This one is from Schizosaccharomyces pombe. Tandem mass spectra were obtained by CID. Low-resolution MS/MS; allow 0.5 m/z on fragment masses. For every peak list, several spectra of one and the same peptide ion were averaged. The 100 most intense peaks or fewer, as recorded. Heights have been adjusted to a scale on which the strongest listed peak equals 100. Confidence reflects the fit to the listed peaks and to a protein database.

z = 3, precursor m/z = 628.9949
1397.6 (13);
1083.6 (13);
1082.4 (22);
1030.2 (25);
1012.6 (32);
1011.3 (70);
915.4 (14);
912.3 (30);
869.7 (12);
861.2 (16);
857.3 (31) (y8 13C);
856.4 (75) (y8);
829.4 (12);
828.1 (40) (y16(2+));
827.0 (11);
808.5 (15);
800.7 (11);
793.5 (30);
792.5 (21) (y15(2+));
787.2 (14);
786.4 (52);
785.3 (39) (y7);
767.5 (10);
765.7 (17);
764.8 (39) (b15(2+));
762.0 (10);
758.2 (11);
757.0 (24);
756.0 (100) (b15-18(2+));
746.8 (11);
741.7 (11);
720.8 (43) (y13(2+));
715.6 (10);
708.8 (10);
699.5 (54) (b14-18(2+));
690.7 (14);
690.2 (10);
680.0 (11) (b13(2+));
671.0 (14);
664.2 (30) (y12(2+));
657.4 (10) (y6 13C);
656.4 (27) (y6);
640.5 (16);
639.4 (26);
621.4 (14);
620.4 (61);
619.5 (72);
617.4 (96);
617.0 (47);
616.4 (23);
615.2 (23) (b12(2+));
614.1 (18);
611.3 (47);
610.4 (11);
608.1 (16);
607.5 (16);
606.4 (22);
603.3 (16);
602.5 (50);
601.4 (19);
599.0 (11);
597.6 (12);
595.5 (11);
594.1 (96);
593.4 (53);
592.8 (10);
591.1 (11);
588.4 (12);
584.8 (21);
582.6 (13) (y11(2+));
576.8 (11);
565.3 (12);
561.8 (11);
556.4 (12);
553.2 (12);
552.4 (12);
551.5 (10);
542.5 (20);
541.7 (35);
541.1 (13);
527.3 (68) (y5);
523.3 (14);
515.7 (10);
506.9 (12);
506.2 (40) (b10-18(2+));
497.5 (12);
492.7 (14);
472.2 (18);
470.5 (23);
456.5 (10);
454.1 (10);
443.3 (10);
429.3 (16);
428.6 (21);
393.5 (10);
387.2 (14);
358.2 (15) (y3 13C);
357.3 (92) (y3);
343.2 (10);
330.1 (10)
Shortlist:
* ETAGSIYHAVAEEGIPIK, probability 99%
Molecular formula: C84H133N21O28
Protein: Uncharacterized protein C2A9.02 (SPBC2A9.02, Q9Y7K4)
Protein's organism: Schizosaccharomyces pombe